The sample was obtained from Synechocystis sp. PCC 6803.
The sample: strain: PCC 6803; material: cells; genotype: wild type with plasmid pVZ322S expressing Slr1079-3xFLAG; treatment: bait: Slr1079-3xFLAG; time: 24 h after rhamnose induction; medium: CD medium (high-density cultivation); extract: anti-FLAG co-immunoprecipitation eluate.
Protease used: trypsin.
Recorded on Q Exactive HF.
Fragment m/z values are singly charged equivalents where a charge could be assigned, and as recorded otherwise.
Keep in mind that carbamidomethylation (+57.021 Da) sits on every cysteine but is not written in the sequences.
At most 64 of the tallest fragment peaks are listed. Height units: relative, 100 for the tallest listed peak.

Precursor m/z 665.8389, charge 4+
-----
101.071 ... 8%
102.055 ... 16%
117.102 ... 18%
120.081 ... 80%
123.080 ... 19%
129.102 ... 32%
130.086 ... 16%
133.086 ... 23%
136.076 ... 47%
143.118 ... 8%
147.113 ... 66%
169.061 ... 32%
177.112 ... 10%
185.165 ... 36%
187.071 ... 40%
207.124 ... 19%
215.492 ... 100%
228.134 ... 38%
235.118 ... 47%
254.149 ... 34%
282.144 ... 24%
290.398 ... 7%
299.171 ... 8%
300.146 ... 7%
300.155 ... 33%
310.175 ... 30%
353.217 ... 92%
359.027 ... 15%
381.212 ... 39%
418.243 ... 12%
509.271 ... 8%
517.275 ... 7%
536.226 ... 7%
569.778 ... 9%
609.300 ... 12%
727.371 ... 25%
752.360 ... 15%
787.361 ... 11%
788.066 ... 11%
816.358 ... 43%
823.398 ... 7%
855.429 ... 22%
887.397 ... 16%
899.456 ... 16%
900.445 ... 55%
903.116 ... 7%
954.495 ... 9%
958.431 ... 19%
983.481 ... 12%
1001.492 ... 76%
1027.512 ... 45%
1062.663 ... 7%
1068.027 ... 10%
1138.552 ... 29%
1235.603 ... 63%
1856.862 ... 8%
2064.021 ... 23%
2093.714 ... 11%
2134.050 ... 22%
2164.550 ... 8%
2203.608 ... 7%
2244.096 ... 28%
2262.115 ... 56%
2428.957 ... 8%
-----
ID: EGLVQAVIRGDDATPHTIENSFYK (90%)
Modifications: none
Elemental formula: C117H182N32O39
Calculated mass: 2659.3242 Da
Bond coverage: 11 of 23
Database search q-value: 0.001
From protein: Slr1406 protein (slr1406, P73592)
Position in protein: 68-91
Taxon: Synechocystis sp.
Order taken from the database: E1-G2, A6-T14, E19-F22
Fragment assignments: {"y1": 147.113, "y2": 310.175, "y6": 787.361, "y7": 900.445, "y8": 1001.492, "y9": 1138.552, "y9²⁺": 569.778, "y10": 1235.603, "y19": 2134.050, "y20": 2262.115, "b2": 187.071, "b3": 300.155, "y1-H2O": 129.102, "y1-NH3": 130.086, "y8-H2O": 983.481, "y10-H2O²⁺": 609.300, "y20-H2O": 2244.096, "b2-H2O": 169.061, "b3-H2O": 282.144, "b4-H2O": 381.212, "b5-H2O": 509.271, "a1": 102.055, "int PH-CO": 207.124, "int VQ": 228.134, "int PH": 235.118, "int VQA": 299.171, "immonium Q": 101.071, "immonium F": 120.081, "immonium Y": 136.076}